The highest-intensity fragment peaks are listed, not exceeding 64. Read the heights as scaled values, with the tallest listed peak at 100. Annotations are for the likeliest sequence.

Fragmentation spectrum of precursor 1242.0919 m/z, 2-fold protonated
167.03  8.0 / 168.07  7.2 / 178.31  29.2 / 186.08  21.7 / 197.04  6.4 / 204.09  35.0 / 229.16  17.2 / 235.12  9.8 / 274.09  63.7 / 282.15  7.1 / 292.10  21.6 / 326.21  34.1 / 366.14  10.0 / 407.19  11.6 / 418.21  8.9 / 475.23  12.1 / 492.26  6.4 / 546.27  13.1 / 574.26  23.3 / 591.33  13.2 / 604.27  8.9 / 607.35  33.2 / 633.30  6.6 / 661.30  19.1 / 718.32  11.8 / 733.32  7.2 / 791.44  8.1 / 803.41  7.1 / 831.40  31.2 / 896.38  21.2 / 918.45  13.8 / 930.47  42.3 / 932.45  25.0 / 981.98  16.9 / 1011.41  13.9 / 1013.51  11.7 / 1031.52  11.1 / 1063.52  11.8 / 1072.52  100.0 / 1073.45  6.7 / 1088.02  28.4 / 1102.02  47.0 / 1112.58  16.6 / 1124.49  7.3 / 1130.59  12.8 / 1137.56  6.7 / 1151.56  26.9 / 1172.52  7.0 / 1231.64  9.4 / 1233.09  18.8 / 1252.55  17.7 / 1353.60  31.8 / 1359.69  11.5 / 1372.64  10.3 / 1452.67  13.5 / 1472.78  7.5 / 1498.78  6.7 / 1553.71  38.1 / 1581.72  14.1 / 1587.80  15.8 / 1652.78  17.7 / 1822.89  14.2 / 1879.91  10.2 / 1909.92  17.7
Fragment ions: 235.12 internal-PH; 418.21 y3; 475.23 y4; 492.26 internal-PHSGL; 546.27 a5; 574.26 b5; 591.33 internal-PHSGLV; 604.27 y5; 633.30 a6; 661.30 b6; 718.32 b7; 733.32 y6; 803.41 a8; 831.40 b8; 896.38 y7; 930.47 b9; 1011.41 y8; 1013.51 b10-H2O; 1031.52 b10; 1063.52 y20-H2O^2; 1072.52 y20^2; 1102.02 b21^2; 1112.58 b11-H2O; 1124.49 y9; 1130.59 b11; 1151.56 b22^2; 1231.64 b12; 1233.09 p-H2O^2; 1252.55 y11; 1353.60 y12; 1359.69 b14; 1452.67 y13; 1472.78 b15; 1553.71 y14; 1587.80 b16; 1652.78 y15; 1822.89 y17; 1879.91 b18; 1909.92 y18
Top hit: [Gln->pyro-Glu]-QIDPHSGLVTVTGALDYEEGHVY (confidence 0.99)
Modifications: cyclisation to pyroglutamate on the N-terminus; Formula: C111H163N27O38; Calculated monoisotopic mass: 2482.1652 Da; Cleavages seen: 18 of 22; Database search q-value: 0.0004; Precursor neutral mass: 2482.169 Da; Order not shown by the fragments: Q1-D3, P4-H5, G13-A14

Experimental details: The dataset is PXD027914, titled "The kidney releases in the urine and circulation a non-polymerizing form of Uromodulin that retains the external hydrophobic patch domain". This one is from Homo sapiens. Experimental condition: method: Orbitrap Fusion Lumos, chymotrypsin digest, EThcD. The sample was digested using chymotrypsin. These are HCD spectra.